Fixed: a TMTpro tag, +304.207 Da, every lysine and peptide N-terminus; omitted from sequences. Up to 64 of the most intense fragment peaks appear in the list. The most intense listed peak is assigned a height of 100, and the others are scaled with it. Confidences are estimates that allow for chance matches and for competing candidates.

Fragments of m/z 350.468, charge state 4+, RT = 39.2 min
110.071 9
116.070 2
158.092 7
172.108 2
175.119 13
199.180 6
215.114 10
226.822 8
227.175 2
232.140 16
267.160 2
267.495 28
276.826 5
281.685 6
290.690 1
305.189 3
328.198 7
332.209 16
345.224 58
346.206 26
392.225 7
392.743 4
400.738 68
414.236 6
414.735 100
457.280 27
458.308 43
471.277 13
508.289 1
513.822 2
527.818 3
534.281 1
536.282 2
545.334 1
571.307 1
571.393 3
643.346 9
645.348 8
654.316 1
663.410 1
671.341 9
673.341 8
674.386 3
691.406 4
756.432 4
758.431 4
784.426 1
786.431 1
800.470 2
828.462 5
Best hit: TREHILLGR, 99%
Modified residues: only the fixed ones | Formula: C55[13C]7H108N18[15N]2O16 | Share of listed intensity explained: 60% | Precursor neutral mass: 1397.843 Da | Order taken from the database: T1-R2
Fragment annotation: y1 +R at 175.119; y2 +G at 232.140; y3 +L at 345.224; y4 +L at 458.308; y5 +I at 571.393; b2^2+ +TR at 281.685; b3 +E at 691.406; b3^2+ at 346.206; b4 +H at 828.462; b4^2+ at 414.735; b4^3+ at 276.826; b5^2+ +I at 471.277; b6^2+ +L at 527.818; y1-NH3 at 158.092; y2-NH3 at 215.114; y3-NH3 at 328.198; b2-NH3 at 545.334; a3 at 663.410; a4 at 800.470; internal IL-CO at 199.180; internal IL at 227.175; imm H at 110.071

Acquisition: The digest was prepared with trypsin. Instrument: Orbitrap Fusion Lumos.